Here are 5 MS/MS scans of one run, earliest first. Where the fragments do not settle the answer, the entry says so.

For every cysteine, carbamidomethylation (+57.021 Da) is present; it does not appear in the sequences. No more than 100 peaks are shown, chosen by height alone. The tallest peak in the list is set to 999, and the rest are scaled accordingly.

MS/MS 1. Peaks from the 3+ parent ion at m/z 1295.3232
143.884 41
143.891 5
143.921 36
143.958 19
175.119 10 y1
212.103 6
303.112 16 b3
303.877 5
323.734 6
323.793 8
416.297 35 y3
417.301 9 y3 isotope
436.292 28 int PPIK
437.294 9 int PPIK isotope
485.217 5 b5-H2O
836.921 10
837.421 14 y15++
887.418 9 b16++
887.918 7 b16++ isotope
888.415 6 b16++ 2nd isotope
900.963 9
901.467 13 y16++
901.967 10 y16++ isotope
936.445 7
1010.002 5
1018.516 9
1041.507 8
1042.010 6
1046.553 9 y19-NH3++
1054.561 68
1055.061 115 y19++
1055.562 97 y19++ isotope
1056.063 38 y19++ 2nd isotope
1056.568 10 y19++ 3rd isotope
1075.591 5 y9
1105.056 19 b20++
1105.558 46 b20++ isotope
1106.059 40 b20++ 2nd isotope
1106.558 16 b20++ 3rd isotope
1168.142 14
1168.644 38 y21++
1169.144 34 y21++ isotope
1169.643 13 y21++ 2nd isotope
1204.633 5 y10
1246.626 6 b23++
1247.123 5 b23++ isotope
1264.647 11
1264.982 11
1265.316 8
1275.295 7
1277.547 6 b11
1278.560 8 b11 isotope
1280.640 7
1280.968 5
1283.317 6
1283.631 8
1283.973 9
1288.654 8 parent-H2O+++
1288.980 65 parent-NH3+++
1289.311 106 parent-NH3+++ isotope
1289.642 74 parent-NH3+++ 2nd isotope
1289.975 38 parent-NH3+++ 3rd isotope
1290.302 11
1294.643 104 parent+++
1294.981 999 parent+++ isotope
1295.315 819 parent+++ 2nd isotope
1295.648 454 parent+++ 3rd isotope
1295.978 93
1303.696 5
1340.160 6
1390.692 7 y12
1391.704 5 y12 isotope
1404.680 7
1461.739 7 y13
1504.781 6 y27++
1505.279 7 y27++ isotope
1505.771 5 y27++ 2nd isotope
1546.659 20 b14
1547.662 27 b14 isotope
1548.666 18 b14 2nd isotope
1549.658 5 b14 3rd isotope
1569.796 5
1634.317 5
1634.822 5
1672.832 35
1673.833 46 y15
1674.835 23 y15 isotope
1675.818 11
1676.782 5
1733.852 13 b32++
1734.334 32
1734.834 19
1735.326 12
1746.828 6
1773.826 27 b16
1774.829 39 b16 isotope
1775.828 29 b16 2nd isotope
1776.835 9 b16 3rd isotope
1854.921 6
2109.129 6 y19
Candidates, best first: {"ACALSIEESCRPGDKVPPIKPN[Deamidated]AGEESVMNLDKLR with an M+2 precursor": "toss-up, 60%", "ACALSIEESCRPGDKVPPIKPNAGEESVMNLDKLR with an M+3 precursor": "long shot, 30%"}
A deamidated peptide is hard to tell from a heavier isotope of the unmodified one.
Protein: Succinate dehydrogenase [ubiquinone] flavoprotein subunit, mitochondrial (SDHA, P31040); Precursor neutral mass: 3882.948 Da (M+2 peak)

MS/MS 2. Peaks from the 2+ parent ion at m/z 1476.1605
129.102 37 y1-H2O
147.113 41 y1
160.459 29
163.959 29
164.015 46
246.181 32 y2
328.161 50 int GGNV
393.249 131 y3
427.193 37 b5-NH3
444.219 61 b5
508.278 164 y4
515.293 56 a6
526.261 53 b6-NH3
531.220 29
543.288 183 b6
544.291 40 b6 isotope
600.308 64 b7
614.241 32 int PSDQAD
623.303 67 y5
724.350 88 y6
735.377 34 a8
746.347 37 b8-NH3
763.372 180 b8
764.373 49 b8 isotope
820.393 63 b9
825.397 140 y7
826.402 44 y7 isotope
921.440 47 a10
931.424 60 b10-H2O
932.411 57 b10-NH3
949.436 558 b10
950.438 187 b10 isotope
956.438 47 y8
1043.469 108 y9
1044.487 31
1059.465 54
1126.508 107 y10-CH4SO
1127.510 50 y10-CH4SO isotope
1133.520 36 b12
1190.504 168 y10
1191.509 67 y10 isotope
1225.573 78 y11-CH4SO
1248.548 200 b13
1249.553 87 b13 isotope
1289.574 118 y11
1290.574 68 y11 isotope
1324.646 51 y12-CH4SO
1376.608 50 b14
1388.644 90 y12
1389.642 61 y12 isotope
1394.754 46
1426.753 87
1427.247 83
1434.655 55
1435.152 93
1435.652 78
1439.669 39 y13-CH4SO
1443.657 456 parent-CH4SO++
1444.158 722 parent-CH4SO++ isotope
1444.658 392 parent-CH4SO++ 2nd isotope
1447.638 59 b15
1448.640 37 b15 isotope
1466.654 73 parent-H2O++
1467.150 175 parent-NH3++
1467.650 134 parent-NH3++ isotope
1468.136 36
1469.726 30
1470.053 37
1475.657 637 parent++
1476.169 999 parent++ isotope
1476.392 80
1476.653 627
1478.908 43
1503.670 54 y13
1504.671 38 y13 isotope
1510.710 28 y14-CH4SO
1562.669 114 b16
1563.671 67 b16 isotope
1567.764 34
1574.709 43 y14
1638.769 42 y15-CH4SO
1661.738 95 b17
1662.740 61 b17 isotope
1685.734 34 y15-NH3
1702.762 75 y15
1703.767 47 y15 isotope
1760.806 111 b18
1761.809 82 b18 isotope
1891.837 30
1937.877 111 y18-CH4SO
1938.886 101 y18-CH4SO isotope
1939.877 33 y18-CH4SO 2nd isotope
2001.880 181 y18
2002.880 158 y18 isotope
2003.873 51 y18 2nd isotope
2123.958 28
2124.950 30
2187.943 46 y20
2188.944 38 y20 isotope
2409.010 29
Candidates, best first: {"SKGGNVGYGEPSDQADVVM[Oxidation]SMTTDDFVK with an M+1 precursor": "likely, 70%", "SKGGNVGYGEPSDQADVVMSM[Oxidation]TTDDFVK with an M+1 precursor": "long shot, 30%"}
Localization is not certain.
Protein: Hydroxysteroid dehydrogenase-like protein 2 (HSDL2, Q6YN16); Precursor neutral mass: 2950.306 Da (M+1 peak)

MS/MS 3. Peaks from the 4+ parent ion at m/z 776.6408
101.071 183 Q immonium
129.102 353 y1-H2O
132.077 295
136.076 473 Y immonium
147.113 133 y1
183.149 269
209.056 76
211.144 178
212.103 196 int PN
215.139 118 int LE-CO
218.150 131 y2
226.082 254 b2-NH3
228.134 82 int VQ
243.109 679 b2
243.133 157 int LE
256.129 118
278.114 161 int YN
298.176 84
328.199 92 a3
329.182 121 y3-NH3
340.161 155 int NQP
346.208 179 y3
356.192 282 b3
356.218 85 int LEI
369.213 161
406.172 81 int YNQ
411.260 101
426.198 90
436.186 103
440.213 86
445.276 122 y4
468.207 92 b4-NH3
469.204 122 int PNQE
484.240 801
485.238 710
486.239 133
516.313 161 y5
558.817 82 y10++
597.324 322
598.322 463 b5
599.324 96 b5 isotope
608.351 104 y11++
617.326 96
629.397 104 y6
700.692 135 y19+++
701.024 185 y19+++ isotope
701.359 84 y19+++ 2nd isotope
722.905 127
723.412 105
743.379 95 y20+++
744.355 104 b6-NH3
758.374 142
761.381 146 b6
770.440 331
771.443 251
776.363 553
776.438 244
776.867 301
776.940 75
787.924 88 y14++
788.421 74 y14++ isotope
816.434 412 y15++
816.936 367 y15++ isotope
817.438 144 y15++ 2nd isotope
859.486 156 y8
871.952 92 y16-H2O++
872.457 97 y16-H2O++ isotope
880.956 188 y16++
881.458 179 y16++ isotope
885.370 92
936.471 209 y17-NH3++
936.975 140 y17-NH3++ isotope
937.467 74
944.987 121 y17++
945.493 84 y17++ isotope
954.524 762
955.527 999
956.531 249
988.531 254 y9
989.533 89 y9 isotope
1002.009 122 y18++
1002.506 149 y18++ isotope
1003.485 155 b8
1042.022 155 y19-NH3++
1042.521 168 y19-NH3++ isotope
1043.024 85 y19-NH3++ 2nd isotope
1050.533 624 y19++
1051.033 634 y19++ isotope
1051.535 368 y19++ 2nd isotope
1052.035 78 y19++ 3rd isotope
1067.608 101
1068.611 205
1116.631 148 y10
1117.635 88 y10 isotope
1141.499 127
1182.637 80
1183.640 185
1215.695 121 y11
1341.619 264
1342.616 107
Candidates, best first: {"NQLEIYNQPNQEGPFDVKETEIAVQAK with an M+1 precursor": "near certain, 99%"}
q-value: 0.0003; Protein: Dystrophin (DMD, P11532); Precursor neutral mass: 3102.534 Da (M+1 peak)

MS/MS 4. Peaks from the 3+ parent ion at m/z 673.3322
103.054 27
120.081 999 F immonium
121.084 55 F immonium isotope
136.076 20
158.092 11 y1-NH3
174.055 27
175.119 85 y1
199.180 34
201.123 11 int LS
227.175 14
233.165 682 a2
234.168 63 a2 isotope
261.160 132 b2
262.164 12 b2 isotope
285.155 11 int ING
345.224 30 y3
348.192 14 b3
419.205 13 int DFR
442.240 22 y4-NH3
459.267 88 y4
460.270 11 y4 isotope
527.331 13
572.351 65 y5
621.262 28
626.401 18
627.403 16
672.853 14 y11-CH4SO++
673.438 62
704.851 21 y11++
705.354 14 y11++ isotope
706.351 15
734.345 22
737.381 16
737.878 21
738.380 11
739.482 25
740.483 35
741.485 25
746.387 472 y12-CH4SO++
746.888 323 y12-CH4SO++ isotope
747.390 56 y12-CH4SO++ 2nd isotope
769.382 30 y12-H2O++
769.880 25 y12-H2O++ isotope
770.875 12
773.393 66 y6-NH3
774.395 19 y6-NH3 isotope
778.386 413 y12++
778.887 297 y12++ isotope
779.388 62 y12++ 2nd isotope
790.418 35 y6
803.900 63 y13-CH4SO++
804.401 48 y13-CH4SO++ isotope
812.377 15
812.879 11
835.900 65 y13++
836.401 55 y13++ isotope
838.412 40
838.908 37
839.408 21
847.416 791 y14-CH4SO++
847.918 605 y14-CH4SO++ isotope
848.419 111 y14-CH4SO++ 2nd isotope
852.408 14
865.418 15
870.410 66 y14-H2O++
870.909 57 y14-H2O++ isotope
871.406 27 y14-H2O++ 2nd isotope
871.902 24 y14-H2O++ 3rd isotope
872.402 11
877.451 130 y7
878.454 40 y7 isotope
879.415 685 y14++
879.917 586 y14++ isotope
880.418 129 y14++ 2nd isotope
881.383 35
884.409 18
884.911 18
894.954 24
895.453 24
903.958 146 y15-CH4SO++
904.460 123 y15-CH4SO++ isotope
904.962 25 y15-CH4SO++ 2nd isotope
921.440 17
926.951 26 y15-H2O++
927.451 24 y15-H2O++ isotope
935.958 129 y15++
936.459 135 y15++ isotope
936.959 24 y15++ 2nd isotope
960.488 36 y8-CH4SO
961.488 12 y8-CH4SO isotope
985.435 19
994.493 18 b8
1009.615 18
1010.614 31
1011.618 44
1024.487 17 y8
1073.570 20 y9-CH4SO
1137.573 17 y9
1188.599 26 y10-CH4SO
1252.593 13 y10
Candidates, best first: {"FLSDFRDLM[Oxidation]SW[Dioxidation]INGIR": "very likely, 90%"}
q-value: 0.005; Protein: Spectrin alpha chain, non-erythrocytic 1 (SPTAN1, Q13813); Precursor neutral mass: 2016.975 Da

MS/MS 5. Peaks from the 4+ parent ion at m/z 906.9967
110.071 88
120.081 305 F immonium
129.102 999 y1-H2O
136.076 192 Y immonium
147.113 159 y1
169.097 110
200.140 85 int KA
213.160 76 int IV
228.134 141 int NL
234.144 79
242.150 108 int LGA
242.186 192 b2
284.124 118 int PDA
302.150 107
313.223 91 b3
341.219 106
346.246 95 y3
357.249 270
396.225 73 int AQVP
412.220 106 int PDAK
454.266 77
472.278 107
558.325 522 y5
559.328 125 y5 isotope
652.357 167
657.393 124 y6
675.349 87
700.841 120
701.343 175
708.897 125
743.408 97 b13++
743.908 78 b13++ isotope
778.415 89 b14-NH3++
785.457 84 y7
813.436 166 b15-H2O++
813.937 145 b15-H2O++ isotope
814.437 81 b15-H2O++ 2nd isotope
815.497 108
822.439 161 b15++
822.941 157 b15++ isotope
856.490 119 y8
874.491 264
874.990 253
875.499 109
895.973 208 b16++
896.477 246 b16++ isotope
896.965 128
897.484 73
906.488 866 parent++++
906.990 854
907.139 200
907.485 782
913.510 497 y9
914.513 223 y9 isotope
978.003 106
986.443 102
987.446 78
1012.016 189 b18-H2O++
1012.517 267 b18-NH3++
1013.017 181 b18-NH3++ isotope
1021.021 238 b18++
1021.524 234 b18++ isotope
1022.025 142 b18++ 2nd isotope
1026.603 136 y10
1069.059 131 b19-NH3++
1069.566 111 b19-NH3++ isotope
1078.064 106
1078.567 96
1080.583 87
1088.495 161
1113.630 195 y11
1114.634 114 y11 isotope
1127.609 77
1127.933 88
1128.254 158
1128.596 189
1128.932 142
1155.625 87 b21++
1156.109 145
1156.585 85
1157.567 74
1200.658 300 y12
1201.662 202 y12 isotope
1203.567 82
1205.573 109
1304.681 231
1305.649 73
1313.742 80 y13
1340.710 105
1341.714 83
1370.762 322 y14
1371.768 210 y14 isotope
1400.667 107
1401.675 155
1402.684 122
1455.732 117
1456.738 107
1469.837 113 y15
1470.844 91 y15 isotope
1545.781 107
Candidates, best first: {"LKASLDRPFTNLESAFYSIVGLSSLGAQVPDAKK with an M+2 precursor": "near certain, 99%"}
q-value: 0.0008; Protein: Dolichyl-diphosphooligosaccharide--protein glycosyltransferase subunit 2 (RPN2, P04844); Precursor neutral mass: 3623.958 Da (M+2 peak)

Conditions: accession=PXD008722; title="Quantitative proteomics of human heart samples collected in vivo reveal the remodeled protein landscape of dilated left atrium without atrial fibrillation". The specimen is from Homo sapiens. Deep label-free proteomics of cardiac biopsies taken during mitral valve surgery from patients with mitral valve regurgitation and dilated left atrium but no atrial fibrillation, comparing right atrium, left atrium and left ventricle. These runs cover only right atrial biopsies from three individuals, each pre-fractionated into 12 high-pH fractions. The sample: material: right atrium biopsy; clinical group: mitral valve regurgitation; fraction: 7. Proteolytic enzyme: trypsin. Mass spectrometer: Q Exactive. Fragmentation method: HCD.